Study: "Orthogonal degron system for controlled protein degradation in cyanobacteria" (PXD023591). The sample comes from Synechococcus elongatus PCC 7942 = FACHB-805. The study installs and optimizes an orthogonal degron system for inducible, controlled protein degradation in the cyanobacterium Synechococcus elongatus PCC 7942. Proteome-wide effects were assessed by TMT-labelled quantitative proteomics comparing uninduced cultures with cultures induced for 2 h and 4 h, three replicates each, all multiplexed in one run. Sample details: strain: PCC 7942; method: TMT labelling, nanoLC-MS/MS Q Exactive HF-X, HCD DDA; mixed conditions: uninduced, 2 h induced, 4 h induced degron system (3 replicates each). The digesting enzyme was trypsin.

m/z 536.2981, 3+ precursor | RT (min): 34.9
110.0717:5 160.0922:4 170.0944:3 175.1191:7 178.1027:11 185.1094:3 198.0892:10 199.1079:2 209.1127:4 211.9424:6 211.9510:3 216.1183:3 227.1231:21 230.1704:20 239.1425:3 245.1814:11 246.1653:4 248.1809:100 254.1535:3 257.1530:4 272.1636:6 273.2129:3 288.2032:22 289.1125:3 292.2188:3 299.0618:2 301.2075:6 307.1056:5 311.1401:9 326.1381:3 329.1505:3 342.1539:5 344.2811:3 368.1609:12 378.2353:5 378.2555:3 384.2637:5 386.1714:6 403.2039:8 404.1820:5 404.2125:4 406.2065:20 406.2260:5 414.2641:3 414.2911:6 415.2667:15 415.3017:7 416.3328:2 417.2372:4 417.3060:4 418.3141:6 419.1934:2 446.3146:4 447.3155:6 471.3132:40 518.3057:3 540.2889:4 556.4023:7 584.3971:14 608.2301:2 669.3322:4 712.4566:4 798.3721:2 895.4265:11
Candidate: [TMT6plex]-ALGIQPEEHDIR
Conf.: 99%
Mods: a TMT 6/10/11-plex tag on the N-terminus; Precursor error: +2.9 ppm; Bond coverage: 10 of 11; Order not fixed by the main ion series: H9-D10
Interpreted peaks: {"immonium H": 110.0717, "y1": 175.1191, "whole tag": 230.1704, "a1": 273.2129, "y2": 288.2032, "b1": 301.2075, "b2": 414.2911, "b3": 471.3132, "y4": 540.2889, "a4": 556.4023, "b4": 584.3971, "internal PEEHD": 608.2301, "y5": 669.3322, "b5": 712.4566, "y6": 798.3721, "y7": 895.4265}